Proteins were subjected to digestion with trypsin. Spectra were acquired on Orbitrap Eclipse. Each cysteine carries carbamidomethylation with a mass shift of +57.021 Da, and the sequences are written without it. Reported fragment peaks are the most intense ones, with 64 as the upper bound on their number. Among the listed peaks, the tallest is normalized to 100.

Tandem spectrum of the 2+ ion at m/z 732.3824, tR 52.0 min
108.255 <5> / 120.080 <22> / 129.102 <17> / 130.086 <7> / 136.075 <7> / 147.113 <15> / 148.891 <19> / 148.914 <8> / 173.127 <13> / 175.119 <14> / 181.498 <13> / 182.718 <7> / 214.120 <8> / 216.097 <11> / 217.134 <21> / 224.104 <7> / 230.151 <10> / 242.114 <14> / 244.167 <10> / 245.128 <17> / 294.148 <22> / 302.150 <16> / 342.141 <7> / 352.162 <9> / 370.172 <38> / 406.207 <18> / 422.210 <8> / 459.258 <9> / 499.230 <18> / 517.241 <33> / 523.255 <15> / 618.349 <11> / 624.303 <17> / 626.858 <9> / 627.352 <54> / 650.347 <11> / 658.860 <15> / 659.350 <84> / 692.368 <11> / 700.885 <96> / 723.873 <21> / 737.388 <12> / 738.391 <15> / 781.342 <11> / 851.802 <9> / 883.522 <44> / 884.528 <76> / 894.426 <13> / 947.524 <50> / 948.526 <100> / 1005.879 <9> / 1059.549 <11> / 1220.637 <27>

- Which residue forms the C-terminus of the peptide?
  Lysine, symbol K.

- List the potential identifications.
  FPGSQPILTTQM[Oxidation]K [near certain]

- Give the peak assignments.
  120.08 Imm-F, 129.10 y1-H2O+, 130.09 y1-NH3+, 147.11 y1+, 217.13 a2+, 224.10 int PGS-H2O, 230.15 y2-CH4SO+, 242.11 int PGS, 245.13 b2+, 294.15 y2+, 302.15 b3+, 370.17 int PGSQ, 422.21 y3+, 459.26 y4-CH4SO+, 499.23 b5-H2O+, 517.24 b5+, 523.26 y4+, 624.30 y5+, 723.87 p-NH3++, 737.39 y6+, 883.52 y8-CH4SO+, 947.52 y8+

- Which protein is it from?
  Carbamoyl phosphate synthase arginine-specific large chain, chloroplastic (KIW84_057661, A0A9D5AP59, Pisum sativum), residues 444 to 456.

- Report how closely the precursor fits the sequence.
  The expected m/z is 732.3818, making the error +0.9 ppm.

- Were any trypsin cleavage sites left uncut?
  None.

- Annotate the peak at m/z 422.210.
  Ion y3+ is the peak at m/z 422.210: the last 3 residues (QMK), charge 1+.